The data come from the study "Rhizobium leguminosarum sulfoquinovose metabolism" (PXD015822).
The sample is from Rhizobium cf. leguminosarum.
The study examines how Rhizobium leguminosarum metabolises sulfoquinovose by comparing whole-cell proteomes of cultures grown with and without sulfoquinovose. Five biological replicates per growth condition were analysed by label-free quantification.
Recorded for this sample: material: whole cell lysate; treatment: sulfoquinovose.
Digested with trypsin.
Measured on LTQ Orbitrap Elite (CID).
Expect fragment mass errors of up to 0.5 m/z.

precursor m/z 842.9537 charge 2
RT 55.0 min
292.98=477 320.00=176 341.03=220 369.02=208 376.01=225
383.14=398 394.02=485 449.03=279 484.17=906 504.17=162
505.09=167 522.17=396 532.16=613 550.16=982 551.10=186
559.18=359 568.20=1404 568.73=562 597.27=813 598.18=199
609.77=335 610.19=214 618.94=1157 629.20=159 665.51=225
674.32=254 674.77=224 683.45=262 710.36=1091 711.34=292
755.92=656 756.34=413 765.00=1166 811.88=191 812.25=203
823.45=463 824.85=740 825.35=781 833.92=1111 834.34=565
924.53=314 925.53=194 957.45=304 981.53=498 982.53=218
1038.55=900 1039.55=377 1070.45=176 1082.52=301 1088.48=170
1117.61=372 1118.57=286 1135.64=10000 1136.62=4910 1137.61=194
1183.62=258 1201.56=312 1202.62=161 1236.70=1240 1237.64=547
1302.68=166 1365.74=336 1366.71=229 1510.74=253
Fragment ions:
  383.14 y3
  484.17 y4
  597.27 y5
  710.36 y6
  823.45 y7
  924.53 y8
  981.53 y9
  1038.55 y10
  1135.64 y11
  568.20 y11++
  1236.70 y12
  618.94 y12++
  1365.74 y13
  683.45 y13++
  765.00 y14++
  449.03 b4
  550.16 b5
  1088.48 b11
  1201.56 b12
  1302.68 b13
  1117.61 y11-H2O
  674.32 y13-H2O++
  532.16 b5-H2O
  629.20 b6-H2O
  957.45 b10-H2O
  1070.45 b11-H2O
  1183.62 b12-H2O
  522.17 a5
  833.92 precursor-H2O++
  551.10 b5 M+1
  598.18 y5 M+1
  711.34 y6 M+1
  925.53 y8 M+1
  982.53 y9 M+1
  1039.55 y10 M+1
  1136.62 y11 M+1
  1202.62 b12 M+1
  1237.64 y12 M+1
  1366.71 y13 M+1
Proposed peptide: GVYETPGGTILLTAHR, high
Modified residues: none; Elemental formula: C75H121N21O23; Explained intensity: 80%; Backbone bonds with an ion: 12 of 15; Precursor neutral mass: 1683.893 Da; Stretches of unproven order: G1-V2, A14-R16